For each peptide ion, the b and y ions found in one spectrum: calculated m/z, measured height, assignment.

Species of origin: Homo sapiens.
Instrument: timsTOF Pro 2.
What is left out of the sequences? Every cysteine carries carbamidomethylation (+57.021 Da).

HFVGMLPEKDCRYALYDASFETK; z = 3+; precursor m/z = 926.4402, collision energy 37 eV
248.160/71 [y2+]
682.341/54 [y6+]
685.349/67 [b6+]
812.377/56 [y13++]
911.444/91 [b8+]
1046.986/100 [y17++]
1084.009/50 [b18++]
1154.566/54 [b10+]
1247.093/54 [y21++]
1320.627/87 [y22++]

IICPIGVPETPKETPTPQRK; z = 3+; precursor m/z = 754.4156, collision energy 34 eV
303.214/100 [y2+]
387.206/71 [b3+]
726.426/52 [y6+]
753.433/89 [b7+]
754.907/64 [y13++]
804.441/57 [y14++]
827.473/49 [y7+]
938.020/88 [y17++]

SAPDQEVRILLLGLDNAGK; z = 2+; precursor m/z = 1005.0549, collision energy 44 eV
275.171/64 [y3+]
389.214/83 [y4+]
617.325/61 [y6+]
628.257/54 [b6+]
674.347/65 [y7+]
787.431/100 [y8+]
1013.599/55 [y10+]
1109.595/29 [b10+]
1222.679/60 [b11+]
1335.763/43 [b12+]
1381.853/44 [y13+]

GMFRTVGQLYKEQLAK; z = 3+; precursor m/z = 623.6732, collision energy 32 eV
331.234/100 [y3+]
440.250/76 [y7++]
492.239/49 [b4+]
496.792/87 [y8++]
588.335/56 [y5+]
589.332/64 [y10++]
593.286/63 [b5+]
641.342/83 [b11++]
692.355/59 [b6+]
705.864/55 [b12++]
716.430/58 [y6+]
749.376/59 [b7+]
767.441/58 [y13++]
769.893/38 [b13++]
826.435/57 [b14++]
840.975/41 [y14++]
861.953/89 [b15++]
877.435/72 [b8+]
879.493/49 [y7+]
990.519/74 [b9+]
992.578/84 [y8+]
1153.582/11 [b10+]
1177.658/25 [y10+]

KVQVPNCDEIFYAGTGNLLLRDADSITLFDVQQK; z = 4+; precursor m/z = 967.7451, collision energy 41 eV
275.171/44 [y2+]
356.229/32 [b3+]
455.298/36 [b4+]
535.750/38 [b9++]
546.308/37 [y9++]
592.292/25 [b10++]
617.325/47 [y5+]
665.827/33 [b11++]
747.358/40 [b12++]
764.394/100 [y6+]
782.877/36 [b13++]
861.911/24 [b15++]
877.478/3 [y7+]
978.525/26 [y8+]
988.047/33 [y17++]
1003.986/35 [b18++]
1070.494/22 [b9+]
1073.579/30 [y19++]
1091.609/36 [y9+]
1124.103/52 [y20++]
1152.613/33 [y21++]
1183.578/35 [b10+]
1188.132/10 [y22++]
1269.664/30 [y23++]
1288.152/44 [b23++]
1330.646/20 [b11+]
1343.198/25 [y24++]
1345.666/23 [b24++]
1389.182/26 [b25++]
1479.733/11 [y13+]

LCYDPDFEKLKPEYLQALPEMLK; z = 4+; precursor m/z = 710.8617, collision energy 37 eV
274.122/25 [b2+]
520.280/40 [y4+]
552.212/9 [b4+]
617.333/100 [y5+]
705.342/22 [b11++]
716.381/26 [y12++]
730.417/26 [y6+]
764.292/22 [b6+]
780.429/27 [y13++]
801.454/38 [y7+]
836.971/34 [y14++]
899.921/30 [b14++]
901.018/17 [y15++]
929.512/16 [y8+]
965.540/18 [y16++]
1020.493/26 [b16++]
1042.597/18 [y9+]
1056.011/27 [b17++]
1096.587/10 [y18++]
1145.114/33 [y19++]
1168.498/17 [b9+]
1202.627/17 [y20++]
1205.660/6 [y10+]
1431.755/6 [y12+]
1559.850/14 [y13+]

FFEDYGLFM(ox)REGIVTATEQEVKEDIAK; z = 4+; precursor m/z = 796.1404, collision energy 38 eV
295.144/56 [b2+]
539.214/54 [b4+]
575.304/75 [y5+]
594.809/51 [y10++]
645.333/80 [y11++]
680.851/57 [y12++]
702.277/56 [b5+]
703.398/59 [y6+]
726.319/30 [b11++]
731.375/42 [y13++]
802.467/100 [y7+]
872.383/30 [b7+]
931.509/78 [y8+]
1008.534/81 [y18++]
1019.451/6 [b8+]
1059.568/26 [y9+]
1155.586/85 [y20++]
1188.611/34 [y10+]
1190.544/49 [b20++]
1289.658/46 [y11+]
1461.743/34 [y13+]

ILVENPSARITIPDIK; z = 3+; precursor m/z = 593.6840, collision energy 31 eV
227.175/20 [b2+]
260.197/67 [y2+]
375.224/30 [y3+]
472.277/100 [y4+]
547.322/33 [b10++]
569.329/9 [b5+]
585.361/30 [y5+]
597.846/32 [b11++]
605.861/65 [y11++]
654.388/22 [b12++]
662.883/44 [y12++]
666.382/44 [b6+]
686.408/26 [y6+]
702.914/10 [b13++]
727.404/94 [y13++]
760.428/32 [b14++]
776.938/80 [y14++]
816.970/43 [b15++]
824.451/12 [b8+]
833.480/26 [y15++]
955.594/18 [y8+]
1093.636/3 [b10+]
1113.663/18 [y10+]
1194.684/26 [b11+]